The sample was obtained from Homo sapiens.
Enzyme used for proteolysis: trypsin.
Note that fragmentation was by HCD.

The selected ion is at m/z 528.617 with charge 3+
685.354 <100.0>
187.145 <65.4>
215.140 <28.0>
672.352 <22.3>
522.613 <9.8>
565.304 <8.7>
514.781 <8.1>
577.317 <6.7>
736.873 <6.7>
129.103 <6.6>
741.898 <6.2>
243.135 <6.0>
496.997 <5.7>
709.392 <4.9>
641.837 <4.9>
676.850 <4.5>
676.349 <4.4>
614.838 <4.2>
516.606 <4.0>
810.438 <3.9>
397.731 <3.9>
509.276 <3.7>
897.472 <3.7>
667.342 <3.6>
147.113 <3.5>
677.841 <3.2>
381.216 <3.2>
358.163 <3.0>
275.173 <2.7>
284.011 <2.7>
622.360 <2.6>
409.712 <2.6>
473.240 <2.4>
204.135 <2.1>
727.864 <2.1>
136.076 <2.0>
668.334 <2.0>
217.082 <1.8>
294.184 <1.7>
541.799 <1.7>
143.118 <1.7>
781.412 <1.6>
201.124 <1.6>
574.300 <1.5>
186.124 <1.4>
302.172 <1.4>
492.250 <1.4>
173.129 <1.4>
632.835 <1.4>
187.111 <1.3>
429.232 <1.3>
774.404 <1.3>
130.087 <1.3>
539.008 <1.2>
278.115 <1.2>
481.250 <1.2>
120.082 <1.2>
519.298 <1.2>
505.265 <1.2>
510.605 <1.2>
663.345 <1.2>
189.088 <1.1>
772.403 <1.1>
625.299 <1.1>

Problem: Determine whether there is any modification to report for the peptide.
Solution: No reportable modification.

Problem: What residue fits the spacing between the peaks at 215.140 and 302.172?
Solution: The gap amounts to 87.032; the matching residue is serine (S) at residue mass 87.032.

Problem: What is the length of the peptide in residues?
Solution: It contains 15 residues.

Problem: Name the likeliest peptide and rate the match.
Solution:
1. TLSEAGKSTSIQSFK	99%

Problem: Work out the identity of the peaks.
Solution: 685.354 -> y13++; 187.145 -> a2+; 215.140 -> b2+; 522.613 -> parent-H2O+++; 577.317 -> y11++; 129.103 -> y1-H2O+; 741.898 -> y14++; 709.392 -> y6+; 641.837 -> y12++; 676.850 -> y13-H2O++ 13C; 676.349 -> y13-H2O++; 810.438 -> y7+; 509.276 -> y4+; 897.472 -> y8+; 147.113 -> y1+; 381.216 -> y3+; 622.360 -> y5+; 217.082 -> int SE; 294.184 -> y2+; 541.799 -> y10++; 201.124 -> int LS; 186.124 -> int GK; 302.172 -> b3+; 492.250 -> y4-NH3+; 173.129 -> int LS-CO; 632.835 -> y12-H2O++; 774.404 -> b8+; 130.087 -> y1-NH3+; 120.082 -> Imm-F; 189.088 -> int ST

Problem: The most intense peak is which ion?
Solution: That peak, m/z 685.354, is y13++: the last 13 residues (SEAGKSTSIQSFK), charge 2+.